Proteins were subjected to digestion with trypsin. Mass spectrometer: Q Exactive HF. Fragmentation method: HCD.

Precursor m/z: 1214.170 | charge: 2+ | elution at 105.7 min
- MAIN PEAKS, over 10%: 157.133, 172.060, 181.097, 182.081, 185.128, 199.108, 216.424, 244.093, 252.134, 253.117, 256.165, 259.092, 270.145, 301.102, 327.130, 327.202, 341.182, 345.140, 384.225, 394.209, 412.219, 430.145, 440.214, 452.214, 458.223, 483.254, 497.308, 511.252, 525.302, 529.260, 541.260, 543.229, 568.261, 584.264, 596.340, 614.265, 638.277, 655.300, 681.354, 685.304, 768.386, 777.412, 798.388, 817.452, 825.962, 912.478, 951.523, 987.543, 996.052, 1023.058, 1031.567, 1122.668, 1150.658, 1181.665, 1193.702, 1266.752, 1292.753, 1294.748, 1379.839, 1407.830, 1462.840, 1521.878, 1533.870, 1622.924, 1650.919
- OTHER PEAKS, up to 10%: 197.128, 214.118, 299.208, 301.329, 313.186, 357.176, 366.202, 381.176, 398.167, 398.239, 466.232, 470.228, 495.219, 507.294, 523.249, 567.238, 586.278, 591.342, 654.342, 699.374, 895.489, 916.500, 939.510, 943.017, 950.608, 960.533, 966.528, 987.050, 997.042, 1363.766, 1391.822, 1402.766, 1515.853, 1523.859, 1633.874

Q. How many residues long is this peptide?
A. The peptide has 24 residues.

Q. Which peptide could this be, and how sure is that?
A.
  DAGTIAGLNVLRIINEPTAAAIAY | 0.99

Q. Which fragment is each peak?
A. y1 = 182.081; y2 = 253.117; y3 = 366.202; y8 = 777.412; y13 = 1402.766; y14 = 1515.853; b3 = 244.093; b4 = 345.140; b5 = 458.223; b6 = 529.260; b7 = 586.278; b8 = 699.374; b10 = 912.478; b12 = 1181.665; b12 2+ = 591.342; b13 = 1294.748; b14 = 1407.830; b15 = 1521.878; b16 = 1650.919; b16 2+ = 825.962; b19 2+ = 960.533; b20 2+ = 996.052; b21 2+ = 1031.567; b4-H2O = 327.130; b5-H2O = 440.214; b6-H2O = 511.252; b8-H2O = 681.354; b16-NH3 = 1633.874; b16-NH3 2+ = 817.452; b18-NH3 2+ = 916.500; b19-H2O 2+ = 951.523; b20-H2O 2+ = 987.050; b20-NH3 2+ = 987.543; b21-NH3 2+ = 1023.058; a13 = 1266.752; a14 = 1379.839; a16 = 1622.924; int AAA = 214.118; int PTA-H2O = 252.134; int AAI = 256.165; int PTA = 270.145; int LNV = 327.202; int PTAA = 341.182; int INE = 357.176; int GLNV = 384.225; int PTAAA = 412.219; int PTAAAI = 525.302

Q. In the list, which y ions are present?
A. y1, y2, y3, y8, y13 and y14.

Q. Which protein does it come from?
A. Heat shock cognate 71 kDa protein (Hspa8, P63017), residues 160 to 183.

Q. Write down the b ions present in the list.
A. b3, b4, b5, b6, b7, b8, b10, b12, b13, b14, b15, b16, b19, b20 and b21.